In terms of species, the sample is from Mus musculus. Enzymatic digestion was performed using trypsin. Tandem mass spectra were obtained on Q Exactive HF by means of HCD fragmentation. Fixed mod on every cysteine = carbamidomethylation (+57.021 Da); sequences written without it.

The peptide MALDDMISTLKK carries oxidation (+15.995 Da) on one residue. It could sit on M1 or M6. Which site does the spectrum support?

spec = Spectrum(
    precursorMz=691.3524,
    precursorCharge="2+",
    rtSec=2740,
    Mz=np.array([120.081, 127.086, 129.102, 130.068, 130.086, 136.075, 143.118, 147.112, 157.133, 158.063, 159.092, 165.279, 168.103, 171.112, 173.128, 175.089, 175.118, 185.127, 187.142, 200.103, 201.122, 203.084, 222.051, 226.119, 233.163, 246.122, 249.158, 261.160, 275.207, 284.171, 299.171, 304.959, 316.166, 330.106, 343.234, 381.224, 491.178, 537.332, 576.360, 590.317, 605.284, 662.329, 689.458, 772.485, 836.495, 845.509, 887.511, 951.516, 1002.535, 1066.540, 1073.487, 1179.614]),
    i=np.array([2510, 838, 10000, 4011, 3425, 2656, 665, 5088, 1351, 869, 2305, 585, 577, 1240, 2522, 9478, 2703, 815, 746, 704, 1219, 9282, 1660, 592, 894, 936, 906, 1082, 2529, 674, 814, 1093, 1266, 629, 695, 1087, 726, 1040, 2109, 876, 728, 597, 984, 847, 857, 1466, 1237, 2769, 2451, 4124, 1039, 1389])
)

The modification must be on M6, not on M1, to fit b2+ at 203.084, y8+ at 951.516 and y9+ at 1066.540. M6 bears the modification, and the peptide is MALDDM(+15.99)ISTLKK.

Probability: 99%
Matched peaks: 129.102 = y1-H2O+, 130.086 = y1-NH3+, 147.112 = y1+, 157.133 = internal AL-CO, 173.128 = internal IS-CO, 175.089 = a2+, 185.127 = internal AL, 201.122 = internal IS, 203.084 = b2+, 275.207 = y2+, 316.166 = b3+, 343.234 = internal TLK, 491.178 = internal LDDM(+15.99), 590.317 = y10++, 689.458 = y6+, 772.485 = y7-CH4SO+, 836.495 = y7+, 887.511 = y8-CH4SO+, 951.516 = y8+, 1066.540 = y9+, 1179.614 = y10+